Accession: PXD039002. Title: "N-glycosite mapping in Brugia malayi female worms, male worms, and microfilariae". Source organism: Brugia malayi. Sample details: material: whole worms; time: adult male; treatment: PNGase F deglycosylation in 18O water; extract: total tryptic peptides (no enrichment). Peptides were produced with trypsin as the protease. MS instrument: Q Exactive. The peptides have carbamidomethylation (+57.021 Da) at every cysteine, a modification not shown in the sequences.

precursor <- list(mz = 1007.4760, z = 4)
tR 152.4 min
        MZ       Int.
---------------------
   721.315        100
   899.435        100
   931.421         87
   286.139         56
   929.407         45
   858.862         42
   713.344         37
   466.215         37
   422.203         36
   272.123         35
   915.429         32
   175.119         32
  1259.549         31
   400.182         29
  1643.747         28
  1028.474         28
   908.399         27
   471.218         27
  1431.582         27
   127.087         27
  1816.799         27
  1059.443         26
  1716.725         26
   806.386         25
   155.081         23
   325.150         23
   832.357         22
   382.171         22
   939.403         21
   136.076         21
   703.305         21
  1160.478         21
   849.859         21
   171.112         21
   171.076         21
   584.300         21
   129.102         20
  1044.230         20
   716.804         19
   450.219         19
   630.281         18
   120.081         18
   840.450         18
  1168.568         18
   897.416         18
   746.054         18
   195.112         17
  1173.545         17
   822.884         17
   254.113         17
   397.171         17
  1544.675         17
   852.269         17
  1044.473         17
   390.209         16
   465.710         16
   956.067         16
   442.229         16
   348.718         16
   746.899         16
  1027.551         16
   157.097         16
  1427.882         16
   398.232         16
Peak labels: 721.315 is b8; 931.421 is y7; 286.139 is DGI internal; 466.215 is y7^2; 422.203 is b5; 272.123 is DGV internal; 175.119 is y1; 1259.549 is b14; 400.182 is P(+15.99)GTQ internal; 1643.747 is y14; 471.218 is P(+15.99)GTQA internal; 1431.582 is b16; 127.087 is a2; 1716.725 is b19; 155.081 is b2; 325.150 is b4; 703.305 is b8-H2O; 1160.478 is b13; 584.300 is P(+15.99)GTQAI internal; 1173.545 is y9; 397.171 is PP(+15.99)GE internal; 1544.675 is b17; 390.209 is y3; 442.229 is QAIE internal
Possible sequences: {"GPP(+15.99)GPP(+15.99)GEP(+15.99)GPDGVDGIDGVIGDIGLP(+15.99)GTQAIEP(+15.99)P(+15.99)EWSQR": 0.35}
Precursor neutral mass: 4025.875 Da